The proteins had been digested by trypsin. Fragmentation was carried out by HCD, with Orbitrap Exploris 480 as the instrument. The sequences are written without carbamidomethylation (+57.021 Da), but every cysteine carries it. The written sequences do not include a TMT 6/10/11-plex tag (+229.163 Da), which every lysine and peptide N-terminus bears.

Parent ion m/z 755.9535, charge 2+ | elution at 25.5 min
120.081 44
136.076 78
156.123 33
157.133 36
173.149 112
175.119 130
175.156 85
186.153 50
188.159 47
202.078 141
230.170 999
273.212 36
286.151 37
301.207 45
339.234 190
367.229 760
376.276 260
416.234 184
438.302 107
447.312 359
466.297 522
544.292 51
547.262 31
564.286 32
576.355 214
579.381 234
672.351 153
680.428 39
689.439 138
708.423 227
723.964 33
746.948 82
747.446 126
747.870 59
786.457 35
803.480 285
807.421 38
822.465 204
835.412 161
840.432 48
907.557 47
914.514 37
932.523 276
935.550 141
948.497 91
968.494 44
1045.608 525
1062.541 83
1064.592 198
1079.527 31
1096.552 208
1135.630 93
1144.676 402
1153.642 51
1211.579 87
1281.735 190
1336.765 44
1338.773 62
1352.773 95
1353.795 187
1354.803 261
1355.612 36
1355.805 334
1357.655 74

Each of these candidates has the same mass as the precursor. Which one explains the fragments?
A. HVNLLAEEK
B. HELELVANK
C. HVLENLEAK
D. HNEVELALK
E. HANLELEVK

Option: C; peptide: HVLENLEAK.

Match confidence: 99%
Peaks accounted for: 230.170 = intact tag; 339.234 = a1; 367.229 = b1; 376.276 = y1; 438.302 = a2; 447.312 = y2; 466.297 = b2; 576.355 = y3; 579.381 = b3; 680.428 = a4; 689.439 = y4; 708.423 = b4; 746.948 = precursor-H2O++; 747.446 = precursor-NH3++; 786.457 = y5-NH3; 803.480 = y5; 822.465 = b5; 907.557 = a6; 914.514 = y6-H2O; 932.523 = y6; 935.550 = b6; 1045.608 = y7; 1064.592 = b7; 1135.630 = b8; 1144.676 = y8